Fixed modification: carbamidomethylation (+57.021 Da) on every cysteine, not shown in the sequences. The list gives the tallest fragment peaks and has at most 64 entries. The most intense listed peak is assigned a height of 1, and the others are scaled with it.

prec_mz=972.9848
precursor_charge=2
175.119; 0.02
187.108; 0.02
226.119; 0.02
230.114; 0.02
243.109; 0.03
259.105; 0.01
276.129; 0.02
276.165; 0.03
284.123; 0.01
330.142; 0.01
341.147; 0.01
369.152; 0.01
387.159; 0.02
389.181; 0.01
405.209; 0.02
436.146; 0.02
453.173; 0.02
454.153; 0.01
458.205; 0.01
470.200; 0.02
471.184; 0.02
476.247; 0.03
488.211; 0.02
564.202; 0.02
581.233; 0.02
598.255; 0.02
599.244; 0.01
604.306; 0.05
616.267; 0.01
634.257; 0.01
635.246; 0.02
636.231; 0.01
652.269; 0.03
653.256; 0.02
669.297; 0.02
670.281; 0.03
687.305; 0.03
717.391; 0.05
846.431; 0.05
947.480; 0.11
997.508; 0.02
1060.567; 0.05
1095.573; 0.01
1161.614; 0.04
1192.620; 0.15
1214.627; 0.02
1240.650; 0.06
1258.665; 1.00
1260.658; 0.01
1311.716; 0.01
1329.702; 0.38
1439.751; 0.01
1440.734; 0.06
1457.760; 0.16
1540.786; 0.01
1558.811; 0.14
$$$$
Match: GSNQTQAPTLTEIQAETR [very high, 99%]
Mods: none
Theoretical neutral mass: 1943.9548 Da
Share of listed intensity explained: 83%
Cleavages seen: 15 of 17
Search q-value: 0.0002
Precursor neutral mass: 1943.955 Da
Residues the ladder does not order: G1-N3
Peaks accounted for:
mz,ion
175.119,y1
230.114,internal-QT
243.109,internal-NQ
259.105,b3
276.165,y2
330.142,internal-SNQ
369.152,b4-H2O
387.159,b4
405.209,y3
470.200,b5-H2O
471.184,b5-NH3
476.247,y4
488.211,b5
598.255,b6-H2O
599.244,b6-NH3
604.306,y5
616.267,b6
669.297,b7-H2O
670.281,b7-NH3
687.305,b7
717.391,y6
846.431,y7
947.480,y8
1060.567,y9
1161.614,y10
1240.650,y11-H2O
1258.665,y11
1329.702,y12
1439.751,y13-H2O
1440.734,y13-NH3
1457.760,y13
1558.811,y14

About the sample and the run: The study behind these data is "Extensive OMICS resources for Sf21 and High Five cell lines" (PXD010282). Organisms in this study: Spodoptera frugiperda and Trichoplusia ni. Digestion enzyme: trypsin. Where isotope peaks gave a fragment's charge, it was converted to its singly charged m/z.